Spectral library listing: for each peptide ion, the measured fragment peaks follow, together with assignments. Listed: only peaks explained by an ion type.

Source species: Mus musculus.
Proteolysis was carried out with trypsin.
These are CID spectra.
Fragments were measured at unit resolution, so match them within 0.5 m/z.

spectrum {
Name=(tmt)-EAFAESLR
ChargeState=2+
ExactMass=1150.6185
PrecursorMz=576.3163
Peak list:
175.07 : 0.15 = y1; 331.09 : 0.09 = a1
359.21 : 0.20 = b1; 375.16 : 0.55 = y3
430.09 : 0.15 = b2; 567.46 : 1.00 = p-H2O++
648.21 : 0.17 = b4; 649.06 : 0.08 = b4 13C
722.12 : 0.15 = y6; 777.01 : 0.92 = b5
793.08 : 0.23 = y7; 846.10 : 0.10 = b6-H2O
864.15 : 0.32 = b6; 959.32 : 0.14 = b7-H2O
977.37 : 0.15 = b7
}
Conf.: 95%